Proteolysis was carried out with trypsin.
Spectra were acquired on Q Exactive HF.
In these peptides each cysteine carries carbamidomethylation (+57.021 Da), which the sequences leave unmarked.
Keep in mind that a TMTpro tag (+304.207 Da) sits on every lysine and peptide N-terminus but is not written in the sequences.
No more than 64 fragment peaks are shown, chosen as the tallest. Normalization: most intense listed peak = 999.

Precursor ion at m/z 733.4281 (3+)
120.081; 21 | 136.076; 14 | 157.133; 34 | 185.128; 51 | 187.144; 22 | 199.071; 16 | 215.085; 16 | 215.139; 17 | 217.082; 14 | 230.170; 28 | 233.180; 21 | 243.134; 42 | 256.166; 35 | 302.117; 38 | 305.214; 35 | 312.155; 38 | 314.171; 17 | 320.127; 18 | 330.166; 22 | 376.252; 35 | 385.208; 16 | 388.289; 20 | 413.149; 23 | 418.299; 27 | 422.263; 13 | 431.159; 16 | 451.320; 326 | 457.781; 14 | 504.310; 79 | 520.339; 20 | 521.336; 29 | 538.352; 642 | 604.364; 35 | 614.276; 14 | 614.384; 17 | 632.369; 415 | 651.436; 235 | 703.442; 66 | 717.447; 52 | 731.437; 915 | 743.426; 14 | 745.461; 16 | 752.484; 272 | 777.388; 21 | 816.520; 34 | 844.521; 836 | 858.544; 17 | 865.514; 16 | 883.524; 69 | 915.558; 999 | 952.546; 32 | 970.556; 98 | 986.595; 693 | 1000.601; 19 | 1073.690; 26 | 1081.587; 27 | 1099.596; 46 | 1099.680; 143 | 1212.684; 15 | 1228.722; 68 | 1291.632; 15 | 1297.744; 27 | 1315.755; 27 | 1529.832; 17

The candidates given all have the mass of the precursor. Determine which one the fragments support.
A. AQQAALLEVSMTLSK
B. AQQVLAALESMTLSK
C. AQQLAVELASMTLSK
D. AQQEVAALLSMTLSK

B, which is AQQVLAALESMTLSK. Matching b and y ions: 12 for A, 18 for B, 13 for C and 11 for D.

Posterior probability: 99%
Fragment assignments:
internal-LA-CO: 157.133
internal-LA: 185.128
internal-TL-CO: 187.144
internal-ES-H2O: 199.071
internal-TL: 215.139
internal-ES: 217.082
internal-LE: 243.134
internal-LAA: 256.166
internal-SMT-H2O: 302.117
whole tag: 305.214
internal-LES-H2O: 312.155
internal-ALE: 314.171
internal-SMT: 320.127
internal-LES: 330.166
b1: 376.252
internal-AALE: 385.208
y1: 451.320
b2: 504.310
y2-H2O: 520.339
y2: 538.352
b3: 632.369
y3: 651.436
a4: 703.442
b4: 731.437
y4: 752.484
b5: 844.521
y5-H2O: 865.514
y5: 883.524
b6: 915.558
y6-H2O: 952.546
y6: 970.556
b7: 986.595
y7-H2O: 1081.587
y7: 1099.596
b8: 1099.680
y8: 1212.684
b9: 1228.722
b10-H2O: 1297.744
b10: 1315.755
b12-H2O: 1529.832